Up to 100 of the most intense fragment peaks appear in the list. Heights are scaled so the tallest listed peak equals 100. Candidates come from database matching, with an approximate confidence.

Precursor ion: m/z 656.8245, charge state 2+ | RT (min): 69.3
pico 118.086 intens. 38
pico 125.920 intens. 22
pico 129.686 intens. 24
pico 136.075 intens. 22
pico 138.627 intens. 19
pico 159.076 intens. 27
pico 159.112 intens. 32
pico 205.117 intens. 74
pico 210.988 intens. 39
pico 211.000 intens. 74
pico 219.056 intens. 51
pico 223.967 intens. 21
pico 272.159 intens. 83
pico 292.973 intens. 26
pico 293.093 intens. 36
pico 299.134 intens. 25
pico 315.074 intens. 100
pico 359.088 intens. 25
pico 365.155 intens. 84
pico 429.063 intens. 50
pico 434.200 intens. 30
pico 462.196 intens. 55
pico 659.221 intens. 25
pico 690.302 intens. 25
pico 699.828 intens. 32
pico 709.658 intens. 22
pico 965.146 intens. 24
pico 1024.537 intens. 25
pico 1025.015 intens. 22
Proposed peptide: TGLFPSNYVESV (90%)
Modifications: none
Formula: C60H89N13O20
Monoisotopic mass: 1311.6347 Da
Backbone bonds with an ion: 4 of 11
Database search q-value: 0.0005
Protein match: Endophilin-A3-like (LOC116296801, A0A6P8HZC3)
Neutral mass: 1311.634 Da
Order not fixed by the main ion series: T1-G2, F4-E10
Annotation:
| m/z | ion |
|---|---|
| 118.086 | y1 |
| 136.075 | immonium Y |
| 159.076 | b2 |
| 205.117 | y2 |
| 272.159 | b3 |
| 299.134 | int. PSN |
| 462.196 | int. PSNY |

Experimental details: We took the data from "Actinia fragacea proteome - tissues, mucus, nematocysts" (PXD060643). Organism: Actinia fragacea. The sample was digested using trypsin. Acquired on Q Exactive HF.